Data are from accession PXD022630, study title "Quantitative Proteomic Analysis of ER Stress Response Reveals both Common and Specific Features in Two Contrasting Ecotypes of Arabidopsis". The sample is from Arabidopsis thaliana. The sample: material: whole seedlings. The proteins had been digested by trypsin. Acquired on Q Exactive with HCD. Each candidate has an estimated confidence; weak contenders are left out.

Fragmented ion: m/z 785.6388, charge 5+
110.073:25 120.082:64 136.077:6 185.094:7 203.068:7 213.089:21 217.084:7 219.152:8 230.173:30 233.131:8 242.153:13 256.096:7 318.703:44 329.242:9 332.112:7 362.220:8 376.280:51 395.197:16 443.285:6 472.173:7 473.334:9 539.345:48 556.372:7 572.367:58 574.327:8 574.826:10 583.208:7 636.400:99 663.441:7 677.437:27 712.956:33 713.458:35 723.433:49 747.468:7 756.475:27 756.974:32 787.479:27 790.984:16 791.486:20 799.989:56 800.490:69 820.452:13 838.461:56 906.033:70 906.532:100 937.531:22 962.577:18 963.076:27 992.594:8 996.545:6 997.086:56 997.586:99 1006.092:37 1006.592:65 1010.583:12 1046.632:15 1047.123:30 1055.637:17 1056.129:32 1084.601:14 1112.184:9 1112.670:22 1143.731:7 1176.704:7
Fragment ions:
906.532: b13 2+ isotope
636.400: y3
997.586: b15-H2O 2+ isotope
906.033: b13 2+
800.490: b11 2+ isotope
1006.592: b15 2+ isotope
120.082: F immonium
572.367: b6 2+
799.989: b11 2+
838.461: y5
997.086: b15-H2O 2+
376.280: y1
723.433: y4
539.345: y2
318.703: y3 2+
1006.092: b15 2+
713.458: b9 2+ isotope
712.956: b9 2+
756.974: b10 2+ isotope
230.173: cleaved tag
963.076: b14 2+ isotope
677.437: b8 2+
756.475: b10 2+
937.531: y6
213.089: int PD
791.486: b11-H2O 2+ isotope
962.577: b14 2+
790.984: b11-H2O 2+
1084.601: y7
242.153: int LQ
820.452: y5-H2O
329.242: b1
362.220: y4 2+
1143.731: b6
747.468: b10-H2O 2+
332.112: int SED
185.094: int SP
217.084: int SE
203.068: int DS
556.372: b3
136.077: Y immonium
443.285: b2
Peptide candidates:
1. (+229.16)-VNITEK(+229.16)PIASSPDLSVLQSEDSAFVDSPYK(+229.16), 0.99
Modified residues: a TMT 6/10/11-plex tag on the N-terminus, a TMT 6/10/11-plex tag on K6 and a TMT 6/10/11-plex tag on K30
Chemical formula: C167[13C]12H286N37[15N]3O57
Monoisotopic mass: 3923.1024 Da
Error: +14.1 ppm
Intensity explained: 83%
Bond coverage: 18 of 29
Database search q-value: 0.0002
Residues the ladder does not order: T4-K6, P7-I8, P12-D13, V16-A23